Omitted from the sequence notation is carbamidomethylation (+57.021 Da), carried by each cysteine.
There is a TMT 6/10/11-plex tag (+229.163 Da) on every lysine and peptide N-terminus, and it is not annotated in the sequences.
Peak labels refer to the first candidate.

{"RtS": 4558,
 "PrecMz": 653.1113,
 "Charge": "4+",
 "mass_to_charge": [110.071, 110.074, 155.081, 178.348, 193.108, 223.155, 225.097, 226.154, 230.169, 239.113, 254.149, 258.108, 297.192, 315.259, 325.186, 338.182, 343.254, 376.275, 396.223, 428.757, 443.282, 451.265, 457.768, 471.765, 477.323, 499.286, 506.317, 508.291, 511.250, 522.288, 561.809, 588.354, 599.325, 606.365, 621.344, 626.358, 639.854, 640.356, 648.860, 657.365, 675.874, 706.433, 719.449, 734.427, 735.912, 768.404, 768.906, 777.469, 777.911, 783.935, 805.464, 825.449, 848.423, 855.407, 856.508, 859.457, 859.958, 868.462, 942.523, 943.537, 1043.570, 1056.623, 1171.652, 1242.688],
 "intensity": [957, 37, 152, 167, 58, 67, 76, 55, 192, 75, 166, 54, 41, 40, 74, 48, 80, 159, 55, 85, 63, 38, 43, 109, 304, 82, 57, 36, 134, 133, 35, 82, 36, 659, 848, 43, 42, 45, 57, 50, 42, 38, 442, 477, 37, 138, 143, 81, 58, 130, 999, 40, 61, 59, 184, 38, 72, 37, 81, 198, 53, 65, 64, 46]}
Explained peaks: 376.275 -> y(1), 477.323 -> y(2), 606.365 -> y(3), 719.449 -> y(4), 856.508 -> y(5), 428.757 -> y(5)(2+), 943.537 -> y(6), 1056.623 -> y(7), 1171.652 -> y(8), 1242.688 -> y(9), 657.365 -> y(10)(2+), 783.935 -> y(13)(2+), 343.254 -> b(1), 506.317 -> b(2), 621.344 -> b(3), 734.427 -> b(4), 805.464 -> b(5), 942.523 -> b(6), 471.765 -> b(6)(2+), 1043.570 -> b(7), 522.288 -> b(7)(2+), 599.325 -> b(9)(2+), 648.860 -> b(10)(2+), 588.354 -> y(3)-H2O, 825.449 -> y(14)-H2O(2+), 561.809 -> b(8)-H2O(2+), 639.854 -> b(10)-H2O(2+), 768.404 -> b(13)-H2O(2+), 868.462 -> b(15)-H2O(2+), 315.259 -> a(1), 706.433 -> a(4), 777.469 -> a(5), 155.081 -> internal-PG, 225.097 -> internal-SH, 239.113 -> internal-HT, 254.149 -> internal-PGV, 258.108 -> internal-AAD, 325.186 -> internal-PGVA, 338.182 -> internal-LSH, 396.223 -> internal-PGVAA, 451.265 -> internal-LSHI, 511.250 -> internal-PGVAAD, 110.071 -> imm. H, 230.169 -> cleaved tag, 640.356 -> b(10)-H2O(2+) isotope, 768.906 -> b(13)-H2O(2+) isotope
Putative IDs: {"LYDIAHTPGVAADLSHIETK": 0.99}
Matched intensity: 88% | Bonds covered: 18 of 19 | Protein: Malate dehydrogenase, mitochondrial (MDH2, P40926) | Protein's organism: Homo sapiens | Observed mass: 2608.416 Da | Residues the ladder does not order: P8-G9

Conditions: The study's record names Homo sapiens and Mus musculus. The sample: material: patient-derived xenograft tumor; clinical group: ER-positive breast cancer; fraction: 04. Digest: trypsin. Precursors were fragmented using HCD; instrument: LTQ Orbitrap.